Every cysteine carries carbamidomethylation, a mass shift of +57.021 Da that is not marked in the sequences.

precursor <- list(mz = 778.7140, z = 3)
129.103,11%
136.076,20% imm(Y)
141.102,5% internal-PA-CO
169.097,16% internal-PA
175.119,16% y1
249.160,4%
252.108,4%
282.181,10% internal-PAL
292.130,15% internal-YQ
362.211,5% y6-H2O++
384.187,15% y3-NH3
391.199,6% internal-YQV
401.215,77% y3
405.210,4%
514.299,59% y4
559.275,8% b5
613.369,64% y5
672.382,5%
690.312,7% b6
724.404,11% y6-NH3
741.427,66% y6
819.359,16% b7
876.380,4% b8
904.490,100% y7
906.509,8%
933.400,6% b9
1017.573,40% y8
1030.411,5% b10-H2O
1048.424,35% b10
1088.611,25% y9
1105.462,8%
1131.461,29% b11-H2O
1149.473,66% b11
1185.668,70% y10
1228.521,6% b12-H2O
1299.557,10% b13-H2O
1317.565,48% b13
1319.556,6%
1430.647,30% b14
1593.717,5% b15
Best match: KVESDMEGGDTPALYQVLPER
Est. probability: 0.99
Molecular formula: C100H160N26O36S
Calculated mass: 2333.1209 Da
Precursor mass error: -0.3 ppm
Backbone bonds with an ion: 15 of 20
Residues the ladder does not order: K1-D5, P19-E20

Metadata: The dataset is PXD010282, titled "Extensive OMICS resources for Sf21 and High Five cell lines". Species listed for the study: Spodoptera frugiperda and Trichoplusia ni. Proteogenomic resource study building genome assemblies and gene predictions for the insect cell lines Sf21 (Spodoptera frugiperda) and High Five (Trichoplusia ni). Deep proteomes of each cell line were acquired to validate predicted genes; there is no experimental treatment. Sample details: strain: High Five; material: cells; extract: tryptic peptides, high pH reversed-phase prefractionated; method: MaxQuant Andromeda peak list, HCD FTMS. Digestion was done with trypsin. Processing: isotope clusters collapsed and converted to charge 1; other peaks left as measured.